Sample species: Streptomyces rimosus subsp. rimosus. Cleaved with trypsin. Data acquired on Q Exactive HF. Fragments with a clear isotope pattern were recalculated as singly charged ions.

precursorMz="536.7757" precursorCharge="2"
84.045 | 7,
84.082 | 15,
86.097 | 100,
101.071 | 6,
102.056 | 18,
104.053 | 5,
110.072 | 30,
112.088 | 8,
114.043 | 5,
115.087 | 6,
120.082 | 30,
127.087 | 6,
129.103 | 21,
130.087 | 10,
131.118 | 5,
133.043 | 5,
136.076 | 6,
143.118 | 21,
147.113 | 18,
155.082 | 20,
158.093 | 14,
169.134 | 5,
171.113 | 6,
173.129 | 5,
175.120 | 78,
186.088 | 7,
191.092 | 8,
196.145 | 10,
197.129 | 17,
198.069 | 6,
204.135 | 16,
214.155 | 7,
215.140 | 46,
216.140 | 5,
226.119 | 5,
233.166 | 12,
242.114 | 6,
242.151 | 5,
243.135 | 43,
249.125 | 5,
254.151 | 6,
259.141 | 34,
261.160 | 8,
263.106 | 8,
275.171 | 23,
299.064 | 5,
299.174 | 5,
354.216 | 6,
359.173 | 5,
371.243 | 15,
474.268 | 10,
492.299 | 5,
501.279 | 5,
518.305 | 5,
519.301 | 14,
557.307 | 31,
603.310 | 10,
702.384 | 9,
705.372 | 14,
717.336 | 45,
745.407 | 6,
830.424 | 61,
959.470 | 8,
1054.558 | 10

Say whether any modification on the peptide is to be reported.
Yes, the peptide bears carbamidomethylation on C4.

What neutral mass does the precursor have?
From (m/z − 1.00728) × 2 we get 1071.537 Da.

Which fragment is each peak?
m/z 84.045: E-H2O immonium
m/z 86.097: L/I immonium
m/z 102.056: E immonium
m/z 112.088: R-NH3 immonium
m/z 133.043: C(cam) immonium
m/z 158.093: y1-NH3+
m/z 169.134: int. PV-CO
m/z 175.120: y1+
m/z 197.129: int. PV
m/z 215.140: a2+
m/z 243.135: b2+
m/z 354.216: y3-NH3+
m/z 359.173: y6++
m/z 371.243: y3+
m/z 557.307: y5+
m/z 717.336: y6+
m/z 830.424: y7+
m/z 959.470: y8+

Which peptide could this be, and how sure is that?
LELC[+57.0215]GEPVR
Match confidence: very high, 99%